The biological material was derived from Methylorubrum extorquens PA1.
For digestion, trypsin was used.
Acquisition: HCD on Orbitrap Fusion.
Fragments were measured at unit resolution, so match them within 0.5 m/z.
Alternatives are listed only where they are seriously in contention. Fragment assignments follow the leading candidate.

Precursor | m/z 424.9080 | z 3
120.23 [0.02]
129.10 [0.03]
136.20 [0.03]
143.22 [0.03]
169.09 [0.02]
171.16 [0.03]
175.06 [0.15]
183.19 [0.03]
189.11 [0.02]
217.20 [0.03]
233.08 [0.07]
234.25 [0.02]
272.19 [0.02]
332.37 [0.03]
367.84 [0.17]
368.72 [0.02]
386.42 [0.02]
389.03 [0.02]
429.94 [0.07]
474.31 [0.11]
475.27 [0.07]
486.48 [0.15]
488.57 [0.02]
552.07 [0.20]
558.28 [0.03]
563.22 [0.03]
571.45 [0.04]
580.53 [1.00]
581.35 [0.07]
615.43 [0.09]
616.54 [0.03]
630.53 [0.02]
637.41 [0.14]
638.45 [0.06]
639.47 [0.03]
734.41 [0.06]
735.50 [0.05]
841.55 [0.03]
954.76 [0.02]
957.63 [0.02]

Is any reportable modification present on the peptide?
No, none.

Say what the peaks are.
175.06,y_1
615.43,y_5
429.94,y_7(2+)
486.48,y_8(2+)
552.07,y_9(2+)
580.53,y_10(2+)
171.16,b_2
143.22,a_2
474.31,a_5
616.54,y_5 isotope

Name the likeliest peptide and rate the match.
IGMLSRPETIR
Probability: 0.99
Other possibilities: none in contention